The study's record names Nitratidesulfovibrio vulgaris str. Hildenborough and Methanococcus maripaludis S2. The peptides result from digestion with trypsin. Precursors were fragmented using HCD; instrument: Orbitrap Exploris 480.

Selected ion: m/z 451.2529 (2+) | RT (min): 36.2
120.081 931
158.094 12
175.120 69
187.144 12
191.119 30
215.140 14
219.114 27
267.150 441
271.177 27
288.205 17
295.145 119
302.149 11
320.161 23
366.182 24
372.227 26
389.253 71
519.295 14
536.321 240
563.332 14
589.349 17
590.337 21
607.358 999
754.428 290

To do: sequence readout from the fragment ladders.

Precursor at m/z 451.2529 and 2+, hence neutral mass 900.491 Da.

The y series goes from the C-terminus, and its starting value is water plus a proton (19.018):
y1 175.120: +156.102 = R
y2 288.205: +113.085 = L/I
y3 389.253: +101.048 = T
y4 536.321: +147.068 = F
y5 607.358: +71.037 = A
y6 754.428: +147.070 = F
Final y -> MH+: 147.07 = F

b-ion series, N-terminus onward, starting at 1.007 (a proton):
b2 295.145: +294.138 = maybe F + F
b3 366.182: +71.037 = A

Match: FFAFTLR, calculated mass 900.486 Da. The mass differences alone cannot distinguish L from I.

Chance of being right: 99%
Matched peaks: 607.358: y5 | 120.081: immonium F | 267.150: a2 | 754.428: y6 | 536.321: y4 | 295.145: b2 | 389.253: y3 | 175.120: y1 | 191.119: FA-CO internal | 219.114: FA internal | 271.177: y2-NH3 | 372.227: y3-NH3 | 366.182: b3 | 320.161: AFT internal | 590.337: y5-NH3 | 589.349: y5-H2O | 288.205: y2 | 215.140: TL internal | 519.295: y4-NH3 | 158.094: y1-NH3 | 187.144: TL-CO internal | 302.149: AFT-H2O internal